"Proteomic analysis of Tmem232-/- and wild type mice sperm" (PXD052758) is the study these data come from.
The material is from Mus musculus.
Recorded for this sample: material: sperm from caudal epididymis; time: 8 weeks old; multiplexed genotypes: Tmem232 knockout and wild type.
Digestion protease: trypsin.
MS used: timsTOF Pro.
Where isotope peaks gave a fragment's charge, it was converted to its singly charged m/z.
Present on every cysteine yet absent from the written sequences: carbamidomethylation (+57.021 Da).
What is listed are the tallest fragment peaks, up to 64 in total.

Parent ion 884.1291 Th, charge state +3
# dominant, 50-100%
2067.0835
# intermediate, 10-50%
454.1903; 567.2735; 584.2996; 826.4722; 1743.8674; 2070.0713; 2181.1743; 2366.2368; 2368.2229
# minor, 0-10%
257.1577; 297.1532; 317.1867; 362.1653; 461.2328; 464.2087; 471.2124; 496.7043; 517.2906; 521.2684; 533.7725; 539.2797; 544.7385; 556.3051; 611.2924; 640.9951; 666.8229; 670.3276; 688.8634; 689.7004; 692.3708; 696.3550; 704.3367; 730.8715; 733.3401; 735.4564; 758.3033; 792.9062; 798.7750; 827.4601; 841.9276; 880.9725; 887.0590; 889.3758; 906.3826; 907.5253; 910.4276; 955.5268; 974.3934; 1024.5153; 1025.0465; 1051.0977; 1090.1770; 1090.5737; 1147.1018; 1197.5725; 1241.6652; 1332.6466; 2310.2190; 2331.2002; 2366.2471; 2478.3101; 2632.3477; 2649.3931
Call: GNLGELPILPWKPWEHIYSLCK (0.90)
PTMs: only the fixed ones | Bonds covered: 7 of 21 | Protein match: Androglobin (Adgb, G3UZ78) | Protein positions: 161-182 | Precursor neutral mass: 2649.365 Da
Annotated peaks:
ion	m/z
y16	2067.08
y13	1743.87
y19	2366.24
b6	584.30
b6-NH3	567.27
b5-NH3	454.19
int. PILPWK	735.46
y17++	1090.57
a6	556.31
b5	471.21
y10	1332.65
y11++	730.87
y5	670.33
b9	907.53
y10++	666.82
y16-H2O++	1025.05
a3	257.16